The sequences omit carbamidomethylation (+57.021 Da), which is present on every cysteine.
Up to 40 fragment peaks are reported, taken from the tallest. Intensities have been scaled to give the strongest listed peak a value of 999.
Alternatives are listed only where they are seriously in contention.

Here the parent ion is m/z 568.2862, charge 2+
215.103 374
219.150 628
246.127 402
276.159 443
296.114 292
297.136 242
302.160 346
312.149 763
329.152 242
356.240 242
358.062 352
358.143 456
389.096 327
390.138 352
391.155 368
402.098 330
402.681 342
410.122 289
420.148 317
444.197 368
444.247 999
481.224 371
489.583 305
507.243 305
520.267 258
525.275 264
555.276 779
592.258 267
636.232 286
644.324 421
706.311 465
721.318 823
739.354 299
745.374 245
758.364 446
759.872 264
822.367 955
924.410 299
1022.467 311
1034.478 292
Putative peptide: LVTTGCIDEK (90%)
Mass error: -1.1 ppm
Bond coverage: 4 of 9
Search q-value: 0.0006
Protein match: DNA repair and recombination protein RDH54 (RDH54, P38086)
Residues: 788-797
Neutral mass: 1134.558 Da
Order not shown by the fragments: V2-T3, G5-D8, E9-K10
Assignments:
* 276.159 = y(2)
* 402.681 = y(7)-H2O++
* 721.318 = y(6)
* 822.367 = y(7)
* 1022.467 = y(9)

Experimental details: Sample source (organism): Saccharomyces cerevisiae. Sample conditions: material: mitochondria. Digest: trypsin. The data come from impact II. Note that fragments of known charge are reported as if singly charged.